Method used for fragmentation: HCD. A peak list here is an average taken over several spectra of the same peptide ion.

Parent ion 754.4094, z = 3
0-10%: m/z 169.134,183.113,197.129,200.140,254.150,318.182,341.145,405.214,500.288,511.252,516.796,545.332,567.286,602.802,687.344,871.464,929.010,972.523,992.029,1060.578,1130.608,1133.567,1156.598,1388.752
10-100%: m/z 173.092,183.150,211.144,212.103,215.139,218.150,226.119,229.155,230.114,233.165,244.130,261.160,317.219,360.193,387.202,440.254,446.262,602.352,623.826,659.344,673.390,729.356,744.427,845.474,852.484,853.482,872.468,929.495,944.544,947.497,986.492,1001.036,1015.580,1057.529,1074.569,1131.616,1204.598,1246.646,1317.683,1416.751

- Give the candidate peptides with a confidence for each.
  1. LFGSIGTRDIADAVTAAGVEVAK (0.99)

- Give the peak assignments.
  {"int TA": 173.092, "y2-H2O": 200.140, "y2": 218.150, "int TAA-H2O": 226.119, "a2": 233.165, "int TAA": 244.130, "b2": 261.160, "y3": 317.219, "b3": 318.182, "b4-H2O": 387.202, "b4": 405.214, "y4": 446.262, "b5-H2O": 500.288, "y5": 545.332, "y6": 602.352, "b12^2+": 623.826, "b13^2+": 659.344, "y7": 673.390, "y8": 744.427, "y9": 845.474, "y18^2+": 872.468, "y19^2+": 929.010, "y10": 944.544, "b9": 947.497, "y20^2+": 972.523, "y21-H2O^2+": 992.029, "y21^2+": 1001.036, "y11": 1015.580, "b10": 1060.578, "y22^2+": 1074.569, "y12": 1130.608, "b11": 1131.616, "b12": 1246.646, "b13": 1317.683, "a14": 1388.752, "b14": 1416.751}

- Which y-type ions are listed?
  y2, y3, y4, y5, y6, y7, y8, y9, y10, y11, y12, y18, y19, y20, y21 and y22.

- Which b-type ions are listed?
  b2, b3, b4, b9, b10, b11, b12, b13 and b14.

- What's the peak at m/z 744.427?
  That peak, m/z 744.427, is y8: the last 8 residues (AAGVEVAK), charge 1+.

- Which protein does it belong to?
  Large ribosomal subunit protein bL9 (rplI, P0A7R1), residues 90 to 112.